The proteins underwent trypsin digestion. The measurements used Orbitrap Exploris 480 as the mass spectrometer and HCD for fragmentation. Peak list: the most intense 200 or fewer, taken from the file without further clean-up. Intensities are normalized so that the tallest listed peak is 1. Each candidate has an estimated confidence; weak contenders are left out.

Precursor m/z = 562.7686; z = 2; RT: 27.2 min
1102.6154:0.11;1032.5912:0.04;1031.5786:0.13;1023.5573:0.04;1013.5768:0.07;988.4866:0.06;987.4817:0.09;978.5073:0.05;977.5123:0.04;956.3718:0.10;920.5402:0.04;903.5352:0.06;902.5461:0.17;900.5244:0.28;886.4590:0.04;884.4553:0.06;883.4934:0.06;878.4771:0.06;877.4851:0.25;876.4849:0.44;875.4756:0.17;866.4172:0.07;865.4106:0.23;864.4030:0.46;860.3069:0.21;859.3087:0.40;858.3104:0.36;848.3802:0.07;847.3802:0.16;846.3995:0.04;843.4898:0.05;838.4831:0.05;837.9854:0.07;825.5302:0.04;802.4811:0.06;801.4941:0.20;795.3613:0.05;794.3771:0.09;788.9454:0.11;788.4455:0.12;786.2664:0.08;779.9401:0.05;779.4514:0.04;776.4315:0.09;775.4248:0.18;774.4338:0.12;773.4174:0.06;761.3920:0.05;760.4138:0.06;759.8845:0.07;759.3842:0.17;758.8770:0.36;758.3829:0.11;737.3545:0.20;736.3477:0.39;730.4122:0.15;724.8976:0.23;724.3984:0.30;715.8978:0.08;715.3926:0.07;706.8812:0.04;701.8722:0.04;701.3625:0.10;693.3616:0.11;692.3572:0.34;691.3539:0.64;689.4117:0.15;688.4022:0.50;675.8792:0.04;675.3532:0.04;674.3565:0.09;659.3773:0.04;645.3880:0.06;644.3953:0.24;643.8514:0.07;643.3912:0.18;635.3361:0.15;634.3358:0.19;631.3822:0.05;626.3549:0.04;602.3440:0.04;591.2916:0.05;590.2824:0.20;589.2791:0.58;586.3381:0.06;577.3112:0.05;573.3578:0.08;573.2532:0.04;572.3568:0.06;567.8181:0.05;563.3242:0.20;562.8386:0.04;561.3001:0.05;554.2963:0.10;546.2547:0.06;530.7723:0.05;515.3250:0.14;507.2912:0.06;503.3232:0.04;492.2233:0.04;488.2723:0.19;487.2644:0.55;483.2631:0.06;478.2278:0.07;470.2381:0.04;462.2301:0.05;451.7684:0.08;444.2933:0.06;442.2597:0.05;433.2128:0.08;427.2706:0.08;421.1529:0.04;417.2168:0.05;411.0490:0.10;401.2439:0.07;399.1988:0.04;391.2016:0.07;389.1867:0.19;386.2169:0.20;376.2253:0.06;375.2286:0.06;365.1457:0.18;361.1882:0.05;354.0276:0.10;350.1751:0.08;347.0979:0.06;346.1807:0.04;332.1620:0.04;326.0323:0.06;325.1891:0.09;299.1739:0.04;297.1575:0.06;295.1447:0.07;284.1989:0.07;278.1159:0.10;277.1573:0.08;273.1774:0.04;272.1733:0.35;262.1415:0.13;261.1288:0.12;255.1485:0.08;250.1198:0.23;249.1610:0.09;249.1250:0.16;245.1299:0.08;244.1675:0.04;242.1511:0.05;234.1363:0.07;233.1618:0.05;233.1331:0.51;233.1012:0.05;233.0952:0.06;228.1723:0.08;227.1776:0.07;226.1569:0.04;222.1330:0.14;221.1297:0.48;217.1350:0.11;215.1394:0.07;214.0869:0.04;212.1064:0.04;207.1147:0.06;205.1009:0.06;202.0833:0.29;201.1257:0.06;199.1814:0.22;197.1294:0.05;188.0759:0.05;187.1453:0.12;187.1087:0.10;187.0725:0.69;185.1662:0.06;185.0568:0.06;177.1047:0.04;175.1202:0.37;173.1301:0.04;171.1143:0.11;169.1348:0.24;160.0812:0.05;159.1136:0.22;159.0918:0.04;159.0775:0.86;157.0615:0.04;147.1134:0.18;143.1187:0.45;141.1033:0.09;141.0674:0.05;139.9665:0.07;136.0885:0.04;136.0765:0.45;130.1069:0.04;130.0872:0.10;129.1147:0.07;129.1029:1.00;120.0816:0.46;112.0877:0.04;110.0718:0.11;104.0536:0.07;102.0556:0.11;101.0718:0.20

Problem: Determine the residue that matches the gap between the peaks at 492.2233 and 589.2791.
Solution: With a residue mass of 97.0528, proline (P) matches the gap of 97.0558.

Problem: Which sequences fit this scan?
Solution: M[+15.9949]IQFPMADR (95%)

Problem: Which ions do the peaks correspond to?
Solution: 101.0718 (Imm-Q), 104.0536 (Imm-M), 112.0877 (Imm-R-NH3), 120.0816 (Imm-F), 129.1147 (Imm-R), 175.1202 (y1), 197.1294 (b2-CH4SO), 233.1331 (a2), 234.1363 (a2 M+1), 261.1288 (b2), 295.1447 (y5 2+), 325.1891 (b3-CH4SO), 361.1882 (y3), 389.1867 (b3), 492.2233 (y4), 530.7723 (parent-CH4SO 2+), 589.2791 (y5), 590.2824 (y5 M+1), 736.3477 (y6), 737.3545 (y6 M+1), 846.3995 (y7-H2O), 847.3802 (y7-NH3), 848.3802 (y7-NH3 M+1), 864.4030 (y7), 865.4106 (y7 M+1), 866.4172 (y7 M+2)
Likely co-fragmented peptide: VSNYIVKPFTAETLGQKIDK (4+, m/z 563.57): 147.1134 (y1), 187.1087 (b2), 262.1415 (y2), 375.2286 (y3), 503.3232 (y4), 631.3822 (y5), 688.4022 (y6), 1031.5786 (y9), 1102.6154 (y10)